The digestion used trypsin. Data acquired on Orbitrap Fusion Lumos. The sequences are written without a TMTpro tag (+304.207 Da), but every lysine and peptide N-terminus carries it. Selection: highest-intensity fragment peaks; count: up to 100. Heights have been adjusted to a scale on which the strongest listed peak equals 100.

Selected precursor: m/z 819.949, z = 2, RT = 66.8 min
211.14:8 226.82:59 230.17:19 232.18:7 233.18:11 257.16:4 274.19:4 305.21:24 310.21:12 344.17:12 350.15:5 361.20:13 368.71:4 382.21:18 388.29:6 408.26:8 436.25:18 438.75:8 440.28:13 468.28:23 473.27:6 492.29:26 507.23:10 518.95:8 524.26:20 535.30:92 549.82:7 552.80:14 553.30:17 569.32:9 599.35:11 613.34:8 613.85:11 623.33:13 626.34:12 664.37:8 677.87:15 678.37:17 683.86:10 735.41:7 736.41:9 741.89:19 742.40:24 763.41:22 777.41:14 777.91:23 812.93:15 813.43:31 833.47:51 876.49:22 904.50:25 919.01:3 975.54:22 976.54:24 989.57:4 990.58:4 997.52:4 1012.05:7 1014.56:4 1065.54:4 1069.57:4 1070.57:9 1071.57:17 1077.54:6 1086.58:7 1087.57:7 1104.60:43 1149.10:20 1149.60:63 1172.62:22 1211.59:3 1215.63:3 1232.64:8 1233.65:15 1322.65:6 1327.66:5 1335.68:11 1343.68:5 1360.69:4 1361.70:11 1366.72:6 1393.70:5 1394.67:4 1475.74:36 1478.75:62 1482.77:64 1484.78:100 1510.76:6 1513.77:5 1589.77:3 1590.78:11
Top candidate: YTGHLIDFNVR
Confidence: near certain
Modifications: only the fixed ones
Molecular formula: C69[13C]7H116N18[15N]2O20
Intensity explained: 25%
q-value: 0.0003
Measured neutral mass: 1637.883 Da
Stretches of unproven order: F8-N9, V10-R11
Ion assignments: 257.16 (y2-NH3); 274.19 (y2); 305.21 (intact tag); 382.21 (y6++); 438.75 (b5++); 440.28 (a1); 468.28 (b1); 535.30 (y4); 552.80 (b7++); 553.30 (b7++ isotope); 569.32 (b2); 626.34 (b3); 735.41 (a4); 763.41 (b4); 876.49 (b5); 989.57 (b6); 990.58 (b6 isotope); 1070.57 (y9); 1086.58 (b7-H2O); 1087.57 (b7-H2O isotope); 1104.60 (b7); 1233.65 (b8-H2O)